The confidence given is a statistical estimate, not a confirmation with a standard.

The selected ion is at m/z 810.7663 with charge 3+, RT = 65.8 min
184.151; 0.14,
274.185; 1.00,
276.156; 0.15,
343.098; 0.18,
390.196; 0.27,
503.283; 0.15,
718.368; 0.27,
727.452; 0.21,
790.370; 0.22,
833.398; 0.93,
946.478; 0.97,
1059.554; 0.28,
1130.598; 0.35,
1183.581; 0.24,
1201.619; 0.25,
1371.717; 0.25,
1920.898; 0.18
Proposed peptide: KLMQLLEEDTVAILDSQLNEK
Confidence in the match: 99%
Mods: none
Formula: C105H180N26O37S
Calculated mass: 2429.2723 Da
Mass error: +1.9 ppm
Bond coverage: 10 of 20
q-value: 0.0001
Source protein: Nucleoside-triphosphatase 1 (NTP3, Q27893)
Position in protein: 151-171
Measured neutral mass: 2429.277 Da
Stretches of unproven order: K1-L6, E7-T10, S16-Q17, E20-K21
Explained peaks: 276.156 -> y2 | 390.196 -> y3 | 503.283 -> y4 | 718.368 -> y6 | 727.452 -> b6 | 833.398 -> y7 | 946.478 -> y8 | 1059.554 -> y9 | 1130.598 -> y10 | 1183.581 -> b10-H2O | 1201.619 -> b10 | 1371.717 -> b12

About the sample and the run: Biological source: Toxoplasma gondii GT1. Toxoplasma gondii tachyzoites with the rhoptry kinase RON13 knocked down were compared with parental parasites. RON4 was immunoprecipitated and analysed by mass spectrometry to study the RON complex. The study aims to show how RON13 affects phosphorylation and invasion. RON4 immunoprecipitate run into SDS-PAGE gel, in-gel trypsin digestion, nanoLC (Easy nLC 1000, C18) on Q Exactive Plus Orbitrap. Protein cleavage by trypsin. The mass spectrometer used for acquisition was Q Exactive Plus.